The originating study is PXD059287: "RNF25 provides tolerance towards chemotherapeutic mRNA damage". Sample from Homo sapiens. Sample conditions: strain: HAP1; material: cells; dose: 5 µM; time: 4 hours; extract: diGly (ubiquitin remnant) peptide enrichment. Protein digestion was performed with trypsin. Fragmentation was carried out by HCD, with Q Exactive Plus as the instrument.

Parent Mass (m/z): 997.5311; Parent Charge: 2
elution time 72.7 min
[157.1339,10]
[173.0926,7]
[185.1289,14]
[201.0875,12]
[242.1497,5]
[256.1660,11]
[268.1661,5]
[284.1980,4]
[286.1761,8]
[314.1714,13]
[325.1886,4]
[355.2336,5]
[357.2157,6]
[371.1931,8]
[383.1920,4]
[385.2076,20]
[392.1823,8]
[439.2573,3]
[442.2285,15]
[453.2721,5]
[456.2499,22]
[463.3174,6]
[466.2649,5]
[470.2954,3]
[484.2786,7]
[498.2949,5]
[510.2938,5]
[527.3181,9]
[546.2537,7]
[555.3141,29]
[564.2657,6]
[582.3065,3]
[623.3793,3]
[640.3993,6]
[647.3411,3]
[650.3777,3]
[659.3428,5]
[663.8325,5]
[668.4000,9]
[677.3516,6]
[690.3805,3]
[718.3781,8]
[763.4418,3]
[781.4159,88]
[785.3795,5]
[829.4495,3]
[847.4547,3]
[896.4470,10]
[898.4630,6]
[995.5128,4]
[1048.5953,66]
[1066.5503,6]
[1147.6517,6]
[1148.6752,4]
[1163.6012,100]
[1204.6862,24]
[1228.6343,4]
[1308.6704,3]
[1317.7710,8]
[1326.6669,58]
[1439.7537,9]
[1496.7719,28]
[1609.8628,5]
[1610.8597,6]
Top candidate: AIAELGIYPAVDPLDSTSR(+6.02)
Estimated confidence: 99%
Chemical formula: C82[13C]6H142N22O30 | Intensity explained: 66% | Bonds covered: 12 of 18 | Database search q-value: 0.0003 | Source protein: ATP synthase F(1) complex subunit beta, mitochondrial (ATP5F1B, P06576) | Residues: 388-406 | Measured neutral mass: 1993.048 Da | Order taken from the database: A1-I2, P13-D15, S16-R19
Peak labels:
  157.1339 a2
  173.0926 internal AE-CO
  185.1289 b2
  201.0875 internal AE
  256.1660 b3
  268.1661 internal PAV
  284.1980 internal LGI
  314.1714 internal IAE
  357.2157 a4
  371.1931 internal AELG
  383.1920 internal PAVD
  385.2076 b4
  456.2499 y4
  470.2954 a5
  498.2949 b5
  527.3181 a6
  555.3141 b6
  582.3065 y11²⁺
  663.8325 y12²⁺
  668.4000 b7
  781.4159 y7
  896.4470 y8
  995.5128 y9
  1066.5503 y10
  1163.6012 y11
  1326.6669 y12
  1439.7537 y13
  1496.7719 y14
  1609.8628 y15
  1610.8597 y15 iso1